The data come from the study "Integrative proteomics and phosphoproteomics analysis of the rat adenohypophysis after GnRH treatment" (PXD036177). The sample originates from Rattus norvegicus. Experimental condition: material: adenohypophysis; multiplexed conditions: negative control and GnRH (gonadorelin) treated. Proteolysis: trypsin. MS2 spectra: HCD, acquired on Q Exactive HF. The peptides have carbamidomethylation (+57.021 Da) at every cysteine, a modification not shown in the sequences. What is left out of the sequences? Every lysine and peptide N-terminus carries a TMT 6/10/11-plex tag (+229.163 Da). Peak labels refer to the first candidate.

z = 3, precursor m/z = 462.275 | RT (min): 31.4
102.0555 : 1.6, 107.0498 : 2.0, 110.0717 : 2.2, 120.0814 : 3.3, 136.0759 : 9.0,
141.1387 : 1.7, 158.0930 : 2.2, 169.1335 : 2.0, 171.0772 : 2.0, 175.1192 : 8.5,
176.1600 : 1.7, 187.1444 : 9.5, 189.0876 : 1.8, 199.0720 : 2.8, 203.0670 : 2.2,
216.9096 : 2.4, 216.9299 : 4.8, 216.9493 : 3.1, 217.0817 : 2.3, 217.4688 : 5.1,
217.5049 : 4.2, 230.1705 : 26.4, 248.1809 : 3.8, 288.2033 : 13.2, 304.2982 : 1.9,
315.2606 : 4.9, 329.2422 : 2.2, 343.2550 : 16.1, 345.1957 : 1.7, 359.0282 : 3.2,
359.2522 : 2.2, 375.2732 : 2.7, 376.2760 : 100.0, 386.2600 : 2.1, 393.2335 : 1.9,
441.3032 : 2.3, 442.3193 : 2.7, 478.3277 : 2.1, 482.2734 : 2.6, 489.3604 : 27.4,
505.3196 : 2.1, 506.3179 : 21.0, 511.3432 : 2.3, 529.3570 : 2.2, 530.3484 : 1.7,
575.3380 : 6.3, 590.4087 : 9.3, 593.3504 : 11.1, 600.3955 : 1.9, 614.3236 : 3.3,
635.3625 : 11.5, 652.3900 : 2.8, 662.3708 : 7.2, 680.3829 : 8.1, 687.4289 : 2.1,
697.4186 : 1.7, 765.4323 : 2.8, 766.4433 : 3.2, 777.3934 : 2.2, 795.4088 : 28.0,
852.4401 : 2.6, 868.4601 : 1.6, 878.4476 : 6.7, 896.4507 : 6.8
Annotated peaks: 376.2760 = y(1) | 489.3604 = y(2) | 590.4087 = y(3) | 343.2550 = b(1) | 506.3179 = b(2) | 593.3504 = b(3) | 680.3829 = b(4) | 795.4088 = b(5) | 896.4507 = b(6) | 359.2522 = y(1)-17 | 687.4289 = y(4)-18 | 575.3380 = b(3)-18 | 662.3708 = b(4)-18 | 777.3934 = b(5)-18 | 878.4476 = b(6)-18 | 315.2606 = a(1) | 478.3277 = a(2) | 652.3900 = a(4) | 868.4601 = a(6) | 189.0876 = int(DT-28) | 199.0720 = int(DT-18) | 203.0670 = int(SD) | 217.0817 = int(DT) | 136.0759 = Y immonium | 230.1705 = cleaved tag
Peptide call: IYSSDTIK, probability 99%
Chemical formula: C57[13C]8H107N11[15N]2O19 | Cleavages seen: 7 of 7 | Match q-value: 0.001 | Precursor neutral mass: 1383.803 Da | Residues the ladder does not order: none